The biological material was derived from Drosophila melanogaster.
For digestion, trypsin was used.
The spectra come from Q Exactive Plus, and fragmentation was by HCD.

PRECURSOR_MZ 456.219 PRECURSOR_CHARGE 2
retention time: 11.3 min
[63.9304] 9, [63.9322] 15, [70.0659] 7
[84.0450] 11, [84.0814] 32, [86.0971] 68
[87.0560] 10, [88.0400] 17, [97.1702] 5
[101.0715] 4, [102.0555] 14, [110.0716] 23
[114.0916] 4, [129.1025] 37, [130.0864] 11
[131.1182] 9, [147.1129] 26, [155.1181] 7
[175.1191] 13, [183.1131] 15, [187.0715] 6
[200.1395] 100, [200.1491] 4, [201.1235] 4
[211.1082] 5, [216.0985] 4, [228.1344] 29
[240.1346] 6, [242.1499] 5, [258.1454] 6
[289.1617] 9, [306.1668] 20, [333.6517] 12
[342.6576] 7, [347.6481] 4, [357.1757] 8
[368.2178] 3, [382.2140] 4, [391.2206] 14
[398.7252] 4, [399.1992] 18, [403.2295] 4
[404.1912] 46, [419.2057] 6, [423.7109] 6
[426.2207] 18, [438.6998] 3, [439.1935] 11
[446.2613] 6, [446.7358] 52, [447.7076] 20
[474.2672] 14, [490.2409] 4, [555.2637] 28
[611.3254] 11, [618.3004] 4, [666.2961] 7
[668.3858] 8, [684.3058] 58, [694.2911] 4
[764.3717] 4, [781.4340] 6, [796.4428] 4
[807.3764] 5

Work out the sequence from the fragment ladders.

Precursor: m/z 456.219; charge: 2+; neutral mass: 910.423 Da.

Take water plus a proton (19.018) as the start and read the y series from the C-terminus:
y1 175.1191: +156.1013 = R
y2 289.1617: +114.0426 = N
y3 426.2207: +137.0590 = H
y4 555.2637: +129.0430 = E
y5 684.3058: +129.0421 = E
Whole peptide (MH+) minus the last y ion: 227.12 = maybe A + R, or L/I + N, or Q + V; order not shown

With a proton (1.007) as the starting point, the b ladder from the N-terminus reads:
b2 228.1344: +227.1271 = maybe A + R, or L/I + N, or Q + V; order not shown
b3 357.1757: +129.0413 = E

Putting the steps together: [gap 227.1271]EEHNR. This is not a full sequence.

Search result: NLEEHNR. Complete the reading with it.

The gap of 227.1271 is NL, calculated 227.127.
Whole peptide: calculated 910.426 Da, measured 910.423.

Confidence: 99%
Peak identities: 84.0450 = E-H2O immonium, 86.0971 = L/I immonium, 87.0560 = a1, 102.0555 = E immonium, 110.0716 = H immonium, 175.1191 = y1, 200.1395 = a2, 211.1082 = b2-NH3, 228.1344 = b2, 289.1617 = y2, 333.6517 = y5-H2O^2+, 342.6576 = y5^2+, 357.1757 = b3, 399.1992 = y6^2+, 426.2207 = y3, 447.7076 = p-NH3^2+, 555.2637 = y4, 666.2961 = y5-H2O, 684.3058 = y5